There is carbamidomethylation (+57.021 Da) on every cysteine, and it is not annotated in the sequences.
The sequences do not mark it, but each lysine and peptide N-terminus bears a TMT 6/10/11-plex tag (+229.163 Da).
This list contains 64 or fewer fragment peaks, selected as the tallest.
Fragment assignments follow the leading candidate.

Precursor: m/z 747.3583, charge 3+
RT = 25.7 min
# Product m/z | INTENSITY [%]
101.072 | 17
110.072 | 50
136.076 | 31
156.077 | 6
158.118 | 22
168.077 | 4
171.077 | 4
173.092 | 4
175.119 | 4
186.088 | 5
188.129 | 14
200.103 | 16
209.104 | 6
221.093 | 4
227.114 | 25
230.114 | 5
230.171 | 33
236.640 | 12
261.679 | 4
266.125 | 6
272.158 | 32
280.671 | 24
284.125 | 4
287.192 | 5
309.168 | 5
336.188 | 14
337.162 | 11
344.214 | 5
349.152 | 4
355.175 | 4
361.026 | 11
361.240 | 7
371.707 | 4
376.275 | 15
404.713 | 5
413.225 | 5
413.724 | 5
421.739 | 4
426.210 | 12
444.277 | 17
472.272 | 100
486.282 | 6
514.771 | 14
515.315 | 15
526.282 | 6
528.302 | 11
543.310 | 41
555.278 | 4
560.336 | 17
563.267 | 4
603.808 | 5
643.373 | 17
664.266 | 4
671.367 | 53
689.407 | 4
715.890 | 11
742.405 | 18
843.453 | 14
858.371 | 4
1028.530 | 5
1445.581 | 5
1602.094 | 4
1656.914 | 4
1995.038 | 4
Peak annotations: [(101.072, "Q immonium"), (110.072, "H immonium"), (136.076, "Y immonium"), (173.092, "internal AT"), (186.088, "internal GQ"), (200.103, "internal QA"), (209.104, "y2-H2O"), (221.093, "internal GY"), (227.114, "y2"), (230.114, "internal TQ"), (230.171, "intact tag"), (266.125, "internal HAG"), (287.192, "b1"), (337.162, "y4-H2O"), (344.214, "b2"), (349.152, "internal QGY"), (355.175, "y4"), (426.210, "y5"), (444.277, "a3"), (472.272, "b3"), (515.315, "a4"), (526.282, "b4-NH3"), (543.310, "b4"), (563.267, "y6"), (643.373, "a5"), (671.367, "b5"), (742.405, "b6"), (843.453, "b7"), (1028.530, "b9")]
Plausible peptides:
- GGQAQATQGYLEDEHAGAHA	almost certain
Calculated monoisotopic mass: 2239.0457 Da | Mass error: +3.3 ppm | Intensity explained: 64% | Protein match: C->U-editing enzyme APOBEC-2 (Apobec2, Q9WV35) | Position in protein: 80-99 | Neutral mass: 2239.053 Da | Cleavage: one end was not made by the enzyme | Stretches of unproven order: Q8-G9, Y10-E14, G17-A18, H19-A20

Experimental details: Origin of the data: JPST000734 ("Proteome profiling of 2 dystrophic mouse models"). Organism of origin: Mus musculus. The sample: strain: C57BL/6 background; material: tibialis anterior muscle; health: mixed: healthy and Duchenne muscular dystrophy models; time: 16 weeks of age; multiplexed genotypes: wild type, mdx, mdx52 (3 mice each); fraction: IEF fraction 61. Protein digestion was performed with trypsin. Acquired on Q Exactive with HCD.